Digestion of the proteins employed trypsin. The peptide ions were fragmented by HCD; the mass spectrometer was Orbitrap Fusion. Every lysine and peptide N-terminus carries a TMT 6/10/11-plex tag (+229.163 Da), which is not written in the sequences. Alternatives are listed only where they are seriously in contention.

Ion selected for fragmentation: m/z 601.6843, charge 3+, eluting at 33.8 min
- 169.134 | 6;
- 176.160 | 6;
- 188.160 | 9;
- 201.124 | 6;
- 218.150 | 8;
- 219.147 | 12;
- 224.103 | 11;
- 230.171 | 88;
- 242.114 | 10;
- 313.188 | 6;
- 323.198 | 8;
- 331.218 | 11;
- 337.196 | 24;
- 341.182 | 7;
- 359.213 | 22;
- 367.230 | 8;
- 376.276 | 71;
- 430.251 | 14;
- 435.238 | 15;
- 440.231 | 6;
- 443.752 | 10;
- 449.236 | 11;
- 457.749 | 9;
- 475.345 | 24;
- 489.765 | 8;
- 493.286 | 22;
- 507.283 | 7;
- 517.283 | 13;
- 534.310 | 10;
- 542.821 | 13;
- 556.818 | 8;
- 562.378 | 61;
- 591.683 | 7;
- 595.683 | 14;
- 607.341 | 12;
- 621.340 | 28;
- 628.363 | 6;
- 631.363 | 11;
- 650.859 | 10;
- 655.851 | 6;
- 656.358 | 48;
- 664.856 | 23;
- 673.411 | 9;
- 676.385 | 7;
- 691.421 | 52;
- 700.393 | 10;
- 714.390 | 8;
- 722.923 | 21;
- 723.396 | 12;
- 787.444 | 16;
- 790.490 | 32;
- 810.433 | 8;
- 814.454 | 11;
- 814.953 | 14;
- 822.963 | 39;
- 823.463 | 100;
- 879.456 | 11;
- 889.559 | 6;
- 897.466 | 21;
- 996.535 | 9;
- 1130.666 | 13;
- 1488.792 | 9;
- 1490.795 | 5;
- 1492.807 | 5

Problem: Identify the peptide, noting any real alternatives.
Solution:
  EASRPGSVVESVK - confident

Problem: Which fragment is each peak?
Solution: 224.103 internal PGS-H2O; 230.171 cleaved tag; 242.114 internal PGS; 331.218 a_1; 337.196 b_4(2+); 341.182 internal PGSV; 359.213 b_1; 376.276 y_1; 430.251 b_2; 449.236 b_7-NH3(2+); 457.749 b_7(2+); 475.345 y_2; 507.283 b_8(2+); 517.283 b_3; 556.818 b_9(2+); 562.378 y_3; 595.683 prec-H2O(3+); 621.340 b_10(2+); 655.851 b_11-H2O(2+); 656.358 b_4-NH3; 664.856 b_11(2+); 673.411 y_4-H2O; 691.421 y_4; 714.390 b_12(2+); 722.923 y_12(2+); 790.490 y_5; 810.433 b_6-NH3; 889.559 y_6; 897.466 b_7-NH3; 996.535 b_8-NH3; 1130.666 y_9